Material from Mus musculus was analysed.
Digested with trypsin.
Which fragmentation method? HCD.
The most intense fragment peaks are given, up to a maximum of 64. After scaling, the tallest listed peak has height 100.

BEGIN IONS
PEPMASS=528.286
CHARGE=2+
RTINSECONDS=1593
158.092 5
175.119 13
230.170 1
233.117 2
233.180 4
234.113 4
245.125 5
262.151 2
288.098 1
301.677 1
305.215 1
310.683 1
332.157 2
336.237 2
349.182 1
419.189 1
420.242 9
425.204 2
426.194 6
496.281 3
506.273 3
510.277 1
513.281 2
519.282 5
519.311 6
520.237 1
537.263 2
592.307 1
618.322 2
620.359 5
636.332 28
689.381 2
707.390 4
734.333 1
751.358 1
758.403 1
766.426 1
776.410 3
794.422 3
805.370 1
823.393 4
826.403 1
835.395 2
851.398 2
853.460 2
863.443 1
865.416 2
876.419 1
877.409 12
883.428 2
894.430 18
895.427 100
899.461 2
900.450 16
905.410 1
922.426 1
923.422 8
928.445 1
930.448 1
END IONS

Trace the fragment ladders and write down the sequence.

Precursor m/z = 528.286, charge = 2+, neutral mass = 1054.557 Da.

From a start of water plus a proton (19.018), the y ions read from the C-terminal end:
y1 175.119: +156.101 = R
y2 262.151: +87.032 = S
y3 349.182: +87.031 = S
y5 537.263: +188.081 = a gap that may be G + M, or S + T (this step gives no order)
y6 636.332: +99.069 = V
Final y -> MH+: 419.23 = D with the terminal +304.21

b fragments, read from the N-terminus, starting with one proton (1.007):
b1 420.242: +419.235 = D with the terminal +304.21
b2 519.311: +99.069 = V
b3 620.359: +101.048 = T
b4 707.390: +87.031 = S
b5 794.422: +87.032 = S
Gap between the last b ion and the whole peptide (MH+, less water): 243.13 = a gap that may be R + S (this step gives no order)

The spectrum is assigned to (tmtpro)-DVTSSSR, calculated mass 1054.558 Da.

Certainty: 99%
Explained peaks: 175.119 [y1] | 262.151 [y2] | 349.182 [y3] | 537.263 [y5] | 636.332 [y6] | 420.242 [b1] | 519.311 [b2] | 620.359 [b3] | 707.390 [b4] | 794.422 [b5] | 158.092 [y1-NH3] | 245.125 [y2-NH3] | 332.157 [y3-NH3] | 419.189 [y4-NH3] | 520.237 [y5-NH3] | 618.322 [y6-H2O] | 689.381 [b4-H2O] | 776.410 [b5-H2O] | 863.443 [b6-H2O] | 766.426 [a5] | 519.282 [precursor-H2O^2] | 305.215 [whole tag]